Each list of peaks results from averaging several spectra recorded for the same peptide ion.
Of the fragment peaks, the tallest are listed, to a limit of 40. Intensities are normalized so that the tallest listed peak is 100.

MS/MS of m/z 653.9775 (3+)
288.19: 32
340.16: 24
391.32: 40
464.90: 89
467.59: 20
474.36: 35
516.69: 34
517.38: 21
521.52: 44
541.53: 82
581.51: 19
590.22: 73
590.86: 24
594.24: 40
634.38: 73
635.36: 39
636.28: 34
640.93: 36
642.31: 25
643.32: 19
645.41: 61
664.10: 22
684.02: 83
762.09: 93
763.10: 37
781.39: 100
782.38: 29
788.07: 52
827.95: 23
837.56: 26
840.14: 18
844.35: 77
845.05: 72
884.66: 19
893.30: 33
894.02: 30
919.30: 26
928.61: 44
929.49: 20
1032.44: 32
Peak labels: 288.19 y2 +IR, 474.36 y4 +SV, 634.38 y5 +C(+57.02), 781.39 y6 +M(+15.99), 391.32 y6^2+, 928.61 y7 +F, 464.90 y7^2+, 521.52 y8^2+ +L, 684.02 y11^2+ +PVE, 762.09 y12^2+ +R, 840.14 y14^2+ +GV, 594.24 b6, 919.30 b9 +PVE, 1032.44 b10 +L, 516.69 b10^2+, 590.22 b11^2+ +F, 664.10 b12^2+ +M(+15.99), 893.30 b16^2+, 340.16 b5-H3PO4, 467.59 b10-H3PO4^2+, 581.51 b11-H2O^2+, 788.07 b15-H3PO4^2+, 827.95 b15-H2O^2+, 844.35 b16-H3PO4^2+, 884.66 b16-H2O^2+, 541.53 b11-H3PO4^2+ or y13^3+, 782.38 y6 iso1, 929.49 y7 iso1
Candidate: GGS(+79.97)GVRPVELFM(+15.99)C(+57.02)SVIR (99%)
Modified residues: phosphorylation on S3, oxidation on M12 and carbamidomethylation on C13; Theoretical neutral mass: 1958.9108 Da; Bonds covered: 10 of 16; Order not shown by the fragments: G1-S3, G4-V5, P7-E9, S14-V15

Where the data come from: In terms of species, the sample is from Plasmodium falciparum. Fragmentation by CID. Fragment tolerance: 0.5 m/z.